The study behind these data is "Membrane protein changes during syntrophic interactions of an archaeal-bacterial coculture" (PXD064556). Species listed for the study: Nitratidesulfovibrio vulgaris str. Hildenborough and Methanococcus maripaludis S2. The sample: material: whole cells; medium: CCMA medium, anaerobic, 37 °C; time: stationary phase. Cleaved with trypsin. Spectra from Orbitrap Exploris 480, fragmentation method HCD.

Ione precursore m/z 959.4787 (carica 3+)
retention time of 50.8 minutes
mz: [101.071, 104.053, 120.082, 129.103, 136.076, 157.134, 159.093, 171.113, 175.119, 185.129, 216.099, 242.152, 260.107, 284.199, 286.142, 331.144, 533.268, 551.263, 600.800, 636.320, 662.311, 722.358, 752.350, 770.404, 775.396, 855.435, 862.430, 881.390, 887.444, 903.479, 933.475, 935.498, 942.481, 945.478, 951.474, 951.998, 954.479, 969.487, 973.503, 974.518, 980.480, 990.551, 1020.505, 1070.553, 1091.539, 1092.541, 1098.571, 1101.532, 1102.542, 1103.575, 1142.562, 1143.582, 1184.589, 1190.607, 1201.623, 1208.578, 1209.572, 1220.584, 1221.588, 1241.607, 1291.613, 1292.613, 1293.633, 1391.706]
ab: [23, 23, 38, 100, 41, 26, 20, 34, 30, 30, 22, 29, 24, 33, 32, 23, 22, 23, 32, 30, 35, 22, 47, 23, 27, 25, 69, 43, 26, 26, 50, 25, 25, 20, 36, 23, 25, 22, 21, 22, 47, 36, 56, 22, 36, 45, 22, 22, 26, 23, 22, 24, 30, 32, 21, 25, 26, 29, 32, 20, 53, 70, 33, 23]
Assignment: MQAVNTEVVEVASQVAEASASIEEQTR
Chance of being right: 99%
Next best: n/a
Modifications: none | Chemical formula: C118H198N34O47S | Calculated mass: 2875.3869 Da | Intensity explained: 36% | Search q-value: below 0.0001 | Taxon: Nitratidesulfovibrio vulgaris | Order not fixed by the main ion series: M1-Q2, V4-E10, V11-V15, E24-T26
Explained peaks: [(101.071, "Imm-Q"), (104.053, "Imm-M"), (175.119, "y1"), (260.107, "b2"), (331.144, "b3"), (533.268, "y4"), (662.311, "y5"), (775.396, "y6"), (862.430, "y7"), (933.475, "y8"), (954.479, "b9-H2O"), (1020.505, "y9"), (1091.539, "y10"), (1092.541, "y10 13C"), (1101.532, "b10"), (1102.542, "b10 13C"), (1220.584, "y11"), (1221.588, "y11 13C"), (1291.613, "y12"), (1292.613, "y12 13C")]